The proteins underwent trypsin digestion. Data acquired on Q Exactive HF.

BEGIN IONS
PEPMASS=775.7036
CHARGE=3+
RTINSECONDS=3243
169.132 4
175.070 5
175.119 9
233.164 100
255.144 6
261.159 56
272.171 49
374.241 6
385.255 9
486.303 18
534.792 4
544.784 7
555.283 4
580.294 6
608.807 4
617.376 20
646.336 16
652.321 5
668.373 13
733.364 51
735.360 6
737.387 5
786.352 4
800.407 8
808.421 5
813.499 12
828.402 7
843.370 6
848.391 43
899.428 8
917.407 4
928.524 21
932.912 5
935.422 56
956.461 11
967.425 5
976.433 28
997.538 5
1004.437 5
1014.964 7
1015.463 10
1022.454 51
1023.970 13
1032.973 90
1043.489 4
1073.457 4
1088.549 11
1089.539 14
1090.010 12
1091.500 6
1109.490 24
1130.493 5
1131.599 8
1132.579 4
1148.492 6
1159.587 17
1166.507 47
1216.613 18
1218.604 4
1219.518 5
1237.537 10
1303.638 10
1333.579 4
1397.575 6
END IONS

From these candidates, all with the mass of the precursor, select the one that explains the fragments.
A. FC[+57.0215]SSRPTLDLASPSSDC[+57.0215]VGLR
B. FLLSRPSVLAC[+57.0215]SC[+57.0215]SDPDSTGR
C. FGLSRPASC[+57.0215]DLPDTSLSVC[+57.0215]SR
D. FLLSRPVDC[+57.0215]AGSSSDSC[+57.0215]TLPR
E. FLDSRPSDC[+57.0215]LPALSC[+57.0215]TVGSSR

D - FLLSRPVDC[+57.0215]AGSSSDSC[+57.0215]TLPR.

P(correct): 99%
Peak labels:
mz,ion
175.07,internal SS
175.12,y1+
233.16,a2+
255.14,y2-NH3+
261.16,b2+
272.17,y2+
374.24,b3+
385.26,y3+
486.30,y4+
544.78,b9++
580.29,b10++
608.81,b11++
617.38,b5+
646.34,y5+
652.32,b12++
733.36,y6+
813.50,b7+
848.39,y7+
917.41,y8-H2O+
928.52,b8+
932.91,y17++
935.42,y8+
967.43,y18-H2O++
976.43,y18++
1004.44,y9-H2O+
1022.45,y9+
1023.97,y19-H2O++
1032.97,y19++
1088.55,b9+
1109.49,y10+
1131.60,a10+
1148.49,y11-H2O+
1159.59,b10+
1166.51,y11+
1216.61,b11+
1237.54,y12+
1303.64,b12+
1397.58,y13+